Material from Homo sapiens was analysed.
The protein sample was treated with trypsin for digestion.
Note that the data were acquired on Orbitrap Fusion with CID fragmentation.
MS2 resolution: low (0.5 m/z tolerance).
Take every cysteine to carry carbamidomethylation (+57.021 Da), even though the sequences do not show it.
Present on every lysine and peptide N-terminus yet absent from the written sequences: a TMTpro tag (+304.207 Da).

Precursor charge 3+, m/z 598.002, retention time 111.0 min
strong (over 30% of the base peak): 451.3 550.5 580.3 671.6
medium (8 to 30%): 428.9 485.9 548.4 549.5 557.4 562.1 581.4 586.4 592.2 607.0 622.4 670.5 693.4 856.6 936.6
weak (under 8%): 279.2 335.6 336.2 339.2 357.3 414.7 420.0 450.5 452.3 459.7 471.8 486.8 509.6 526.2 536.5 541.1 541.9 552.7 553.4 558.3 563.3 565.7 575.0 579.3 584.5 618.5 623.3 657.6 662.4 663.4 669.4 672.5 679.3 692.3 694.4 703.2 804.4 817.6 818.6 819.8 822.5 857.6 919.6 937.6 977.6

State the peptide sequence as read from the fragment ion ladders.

Precursor: m/z 598.002; charge: 3+; neutral mass: 1790.984 Da.

y series from the C-terminal end, starting value H2O + H+ (19.018):
y1 451.3: +432.3 = K(+304.21)
y2 580.3: +129.0 = E
y3 693.4: +113.1 = L/I
y4 822.5: +129.1 = E
y5 936.6: +114.1 = N
Between the last y ion and the whole peptide (MH+): 855.4 = a stretch that the mass alone does not identify

b series read N-terminus first; origin at a proton (1.007):
b2 557.4: +556.4 = a gap consistent with D + H, after taking off the terminal +304.21
b3 670.5: +113.1 = L/I
b4 856.6: +186.1 = W

Putting the steps together: (556.4 Da)LWNELEK. This is not a full sequence. I and L are not distinguished.

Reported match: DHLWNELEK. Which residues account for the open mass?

- (tmtpro)-DH: calculated 556.293, observed 556.4
Total: 1790.981 Da calculated, 1790.984 Da from the precursor.

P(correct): 0.99
Fragment annotation:
ion	m/z
b2++	279.2
b4++	428.9
y1	451.3
y1 isotope	452.3
b5++	485.9
b6++	550.5
b2	557.4
b2 isotope	558.3
y6++	562.1
y2	580.3
y2 isotope	581.4
precursor-H2O+++	592.2
b7++	607.0
y7++	618.5
b3	670.5
b8++	671.6
y3	693.4
y3 isotope	694.4
y4	822.5
b4	856.6
b4 isotope	857.6
y5	936.6
y5 isotope	937.6